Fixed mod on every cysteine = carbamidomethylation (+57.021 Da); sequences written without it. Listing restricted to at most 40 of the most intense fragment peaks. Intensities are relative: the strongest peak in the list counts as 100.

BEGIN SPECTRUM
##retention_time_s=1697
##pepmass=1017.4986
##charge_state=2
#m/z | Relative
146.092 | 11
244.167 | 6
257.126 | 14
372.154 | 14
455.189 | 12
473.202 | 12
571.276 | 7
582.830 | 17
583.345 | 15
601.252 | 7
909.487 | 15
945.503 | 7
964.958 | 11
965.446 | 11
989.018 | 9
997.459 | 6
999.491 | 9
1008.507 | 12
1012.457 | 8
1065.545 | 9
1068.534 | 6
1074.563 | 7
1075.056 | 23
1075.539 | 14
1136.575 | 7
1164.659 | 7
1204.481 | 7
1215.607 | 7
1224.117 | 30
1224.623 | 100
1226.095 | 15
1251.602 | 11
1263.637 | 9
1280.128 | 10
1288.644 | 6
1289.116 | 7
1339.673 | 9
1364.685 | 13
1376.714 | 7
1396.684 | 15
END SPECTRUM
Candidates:
1. VINEDVIDAGQGFGTHPHK - 90%
Modified residues: none
Molecular formula: C89H136N26O29
Precursor mass error: -6.9 ppm
Backbone bonds with an ion: 6 of 18
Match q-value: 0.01
Precursor neutral mass: 2032.983 Da
Peak annotations: 1008.507 (y9+), 1065.545 (y10+), 1136.575 (y11+), 1251.602 (y12+), 1364.685 (y13+), 571.276 (b5+)

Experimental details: The sample was digested using trypsin. Instrument = LTQ Orbitrap Elite; fragmentation = HCD.